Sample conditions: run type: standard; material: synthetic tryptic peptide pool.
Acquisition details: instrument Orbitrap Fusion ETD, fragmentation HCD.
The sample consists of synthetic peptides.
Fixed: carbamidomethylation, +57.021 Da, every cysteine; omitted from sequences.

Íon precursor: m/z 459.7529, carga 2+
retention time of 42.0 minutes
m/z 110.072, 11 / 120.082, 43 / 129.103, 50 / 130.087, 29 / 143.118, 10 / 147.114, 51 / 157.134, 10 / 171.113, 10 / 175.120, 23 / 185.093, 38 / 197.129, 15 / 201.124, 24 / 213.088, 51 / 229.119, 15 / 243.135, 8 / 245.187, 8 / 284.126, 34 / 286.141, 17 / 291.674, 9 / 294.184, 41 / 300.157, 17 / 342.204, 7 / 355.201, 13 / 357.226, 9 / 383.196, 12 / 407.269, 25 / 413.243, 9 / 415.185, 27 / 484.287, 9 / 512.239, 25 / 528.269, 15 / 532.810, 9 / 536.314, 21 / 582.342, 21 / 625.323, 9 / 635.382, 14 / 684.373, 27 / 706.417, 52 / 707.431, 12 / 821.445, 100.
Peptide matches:
1. PDAVELFK | 99%
PTMs: none | Molecular formula: C43H67N9O13 | Calculated mass: 917.4858 Da | Precursor error: +5.9 ppm | Intensity explained: 82% | Bonds covered: 7 of 7 | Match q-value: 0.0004 | Neutral mass: 917.491 Da | Termini: one end was not made by the enzyme | Order not fixed by the main ion series: none
Peak identities: 147.114 (y1 +K), 294.184 (y2 +F), 407.269 (y3 +L), 536.314 (y4 +E), 635.382 (y5 +V), 706.417 (y6 +A), 821.445 (y7 +D), 213.088 (b2 +PD), 284.126 (b3 +A), 383.196 (b4 +V), 512.239 (b5 +E), 625.323 (b6 +L), 129.103 (y1-H2O), 130.087 (y1-NH3), 185.093 (a2), 355.201 (a4), 143.118 (int(AV-CO)), 171.113 (int(AV)), 201.124 (int(VE-CO)), 229.119 (int(VE)), 243.135 (int(EL)), 286.141 (int(DAV)), 300.157 (int(AVE)), 342.204 (int(VEL)), 413.243 (int(AVEL)), 415.185 (int(DAVE)), 120.082 (imm F), 707.431 (y6 13C)